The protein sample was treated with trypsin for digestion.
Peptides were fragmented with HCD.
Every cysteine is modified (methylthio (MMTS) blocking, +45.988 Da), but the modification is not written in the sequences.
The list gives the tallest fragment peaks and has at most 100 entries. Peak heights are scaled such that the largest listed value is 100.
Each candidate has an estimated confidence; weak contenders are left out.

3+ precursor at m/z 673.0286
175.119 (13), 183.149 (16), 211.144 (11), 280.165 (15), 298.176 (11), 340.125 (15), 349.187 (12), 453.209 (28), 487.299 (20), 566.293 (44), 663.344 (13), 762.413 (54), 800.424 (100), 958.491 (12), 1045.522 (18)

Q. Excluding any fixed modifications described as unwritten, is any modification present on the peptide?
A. No, none.

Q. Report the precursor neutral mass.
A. Subtract 1.00728 from the m/z and multiply the result by 3: 2016.064 Da.

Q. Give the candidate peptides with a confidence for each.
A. SDHLIPVPLSSAPTDQAIR, probability 0.99

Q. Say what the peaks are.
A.
- y7+, 800.42
- b7+, 762.41
- b5+, 566.29
- b4+, 453.21
- y4+, 487.30
- y10+, 1045.52
- int IP-CO, 183.15
- int PLS-H2O, 280.17
- b3+, 340.13
- b6+, 663.34
- y1+, 175.12
- y9+, 958.49
- int IP, 211.14
- int PLS, 298.18